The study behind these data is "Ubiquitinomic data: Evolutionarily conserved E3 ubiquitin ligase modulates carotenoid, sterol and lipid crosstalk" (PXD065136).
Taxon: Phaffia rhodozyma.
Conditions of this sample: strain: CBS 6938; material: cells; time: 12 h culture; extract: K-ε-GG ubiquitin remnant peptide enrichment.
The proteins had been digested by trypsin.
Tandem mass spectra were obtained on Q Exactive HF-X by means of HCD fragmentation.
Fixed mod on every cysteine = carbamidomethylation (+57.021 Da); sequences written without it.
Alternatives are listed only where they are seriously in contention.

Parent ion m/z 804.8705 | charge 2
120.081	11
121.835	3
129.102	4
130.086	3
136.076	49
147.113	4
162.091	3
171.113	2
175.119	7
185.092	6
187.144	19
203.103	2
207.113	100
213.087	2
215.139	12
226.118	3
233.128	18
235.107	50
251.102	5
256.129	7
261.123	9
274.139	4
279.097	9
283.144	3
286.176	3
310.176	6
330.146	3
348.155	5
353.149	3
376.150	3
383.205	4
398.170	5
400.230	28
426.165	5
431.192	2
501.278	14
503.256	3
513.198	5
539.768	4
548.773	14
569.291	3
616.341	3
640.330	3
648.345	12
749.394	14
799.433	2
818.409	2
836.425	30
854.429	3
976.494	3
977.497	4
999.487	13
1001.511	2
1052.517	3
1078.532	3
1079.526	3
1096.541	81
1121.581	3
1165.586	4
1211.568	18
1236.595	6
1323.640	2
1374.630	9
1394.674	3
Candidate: SFYDPYSTFTPQR (firm)
Monoisotopic mass: 1607.7256 Da | Error: +0.5 ppm | Intensity explained: 81% | Bonds covered: 10 of 12 | Neutral mass: 1607.726 Da | Order not shown by the fragments: S1-F2, P11-Q12
Assignments:
120.081 → immonium F
136.076 → immonium Y
175.119 → y1
185.092 → int(DP-CO)
207.113 → a2
213.087 → int(DP)
226.118 → int(PQ)
233.128 → int(PY-CO)
235.107 → b2
251.102 → int(YS)
261.123 → int(PY)
279.097 → int(YD)
330.146 → int(PYS-H2O)
348.155 → int(PYS)
376.150 → int(YDP)
383.205 → y3-NH3
398.170 → b3
400.230 → y3
426.165 → int(FYD)
501.278 → y4
513.198 → b4
539.768 → y9-H2O 2+
548.773 → y9 2+
648.345 → y5
749.394 → y6
818.409 → y7-H2O
836.425 → y7
999.487 → y8
1078.532 → y9-H2O
1079.526 → y9-H2O isotope
1096.541 → y9
1211.568 → y10
1374.630 → y11